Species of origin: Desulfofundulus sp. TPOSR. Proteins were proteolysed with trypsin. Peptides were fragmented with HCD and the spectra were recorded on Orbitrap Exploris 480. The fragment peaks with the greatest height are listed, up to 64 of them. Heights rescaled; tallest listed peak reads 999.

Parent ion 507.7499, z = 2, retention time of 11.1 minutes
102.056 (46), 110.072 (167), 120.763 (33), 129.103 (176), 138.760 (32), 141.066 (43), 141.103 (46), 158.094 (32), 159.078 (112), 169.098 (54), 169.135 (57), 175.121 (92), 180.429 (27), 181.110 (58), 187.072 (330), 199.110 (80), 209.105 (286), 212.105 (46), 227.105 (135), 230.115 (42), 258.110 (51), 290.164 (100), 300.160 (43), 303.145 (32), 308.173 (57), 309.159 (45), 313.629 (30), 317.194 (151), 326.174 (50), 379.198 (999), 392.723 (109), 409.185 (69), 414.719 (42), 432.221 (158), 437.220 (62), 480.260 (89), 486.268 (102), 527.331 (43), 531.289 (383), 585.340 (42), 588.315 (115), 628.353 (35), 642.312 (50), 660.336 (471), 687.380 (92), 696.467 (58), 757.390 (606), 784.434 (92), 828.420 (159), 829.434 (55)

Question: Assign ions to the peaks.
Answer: y7(2+) at 379.198, y7 at 757.390, y6 at 660.336, y5 at 531.289, b2 at 187.072, y8 at 828.420, y4 at 432.221, y3 at 317.194, internal PE at 227.105, a2 at 159.078, y1 at 175.121, internal PE-28 at 199.110, internal AP at 169.098, b3 at 258.110, internal PEV at 326.174, imm(E) at 102.056, internal AP-28 at 141.103, a3 at 230.115, y8(2+) at 414.719, y1-17 at 158.094

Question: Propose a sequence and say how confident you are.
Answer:
* ADAPEVDAAR (prob. 99%)

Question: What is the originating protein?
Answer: L-aspartate oxidase (SAMN02745219_01075, A0A1M6DZP8, Desulfofundulus thermosubterraneus), residues 425 to 434.

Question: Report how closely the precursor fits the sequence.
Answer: The computed m/z is 507.7462; the error is therefore +7.3 ppm.

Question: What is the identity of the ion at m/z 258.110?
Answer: m/z: 258.110 | Ion: b3 | Description: the first 3 residues (ADA), charge 1+